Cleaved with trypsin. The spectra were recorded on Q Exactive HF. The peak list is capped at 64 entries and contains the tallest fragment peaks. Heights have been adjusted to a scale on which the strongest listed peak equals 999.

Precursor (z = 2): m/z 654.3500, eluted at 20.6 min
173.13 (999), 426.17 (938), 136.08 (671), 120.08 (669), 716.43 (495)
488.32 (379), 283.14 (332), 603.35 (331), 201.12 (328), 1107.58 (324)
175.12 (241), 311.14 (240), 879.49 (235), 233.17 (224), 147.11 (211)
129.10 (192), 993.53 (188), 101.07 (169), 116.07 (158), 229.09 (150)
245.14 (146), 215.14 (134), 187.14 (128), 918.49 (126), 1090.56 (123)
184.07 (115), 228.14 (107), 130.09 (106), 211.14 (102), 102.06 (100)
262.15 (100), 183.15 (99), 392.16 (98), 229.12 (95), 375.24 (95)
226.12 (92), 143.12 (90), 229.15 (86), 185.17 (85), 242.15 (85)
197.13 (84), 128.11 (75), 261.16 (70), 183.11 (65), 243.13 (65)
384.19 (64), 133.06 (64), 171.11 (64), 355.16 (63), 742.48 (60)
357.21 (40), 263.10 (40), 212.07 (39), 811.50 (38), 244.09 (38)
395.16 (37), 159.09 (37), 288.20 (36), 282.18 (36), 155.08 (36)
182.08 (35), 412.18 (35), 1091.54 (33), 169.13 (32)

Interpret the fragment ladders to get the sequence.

The uncharged mass of the precursor at m/z 654.3500 (2+) is 1306.685 Da.

Series: y; read from: C-terminus; start: water plus a proton (19.018):
y1 175.12: +156.10 = R
y2 262.15: +87.03 = S
y3 375.24: +113.09 = L/I
y4 488.32: +113.08 = L/I
y5 603.35: +115.03 = D
y6 716.43: +113.08 = L/I
y7 879.49: +163.06 = Y
y8 993.53: +114.04 = N
y9 1107.58: +114.05 = N
Remainder from the last y ion to MH+: 200.11 = a gap that fits L/I + S, or T + V (order open)

These steps get as far as [200.11 Da]NNYLDLLSR, leaving the gaps open. Any L could be I.

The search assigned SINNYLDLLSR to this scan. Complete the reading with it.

SI weighs 200.116, for the gap of 200.11.
Peptide mass: 1306.688 Da (calculated).

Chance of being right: 99%
Marked peaks:
mz,ion
175.12,y1 +R
262.15,y2 +S
375.24,y3 +L
488.32,y4 +L
603.35,y5 +D
716.43,y6 +L
879.49,y7 +Y
993.53,y8 +N
1107.58,y9 +N
201.12,b2 +SI
1090.56,y9-NH3
183.11,b2-H2O
412.18,b4-NH3
173.13,a2
228.14,internal IN
229.09,internal NN
229.12,internal LD
392.16,internal NNY
136.08,imm(Y)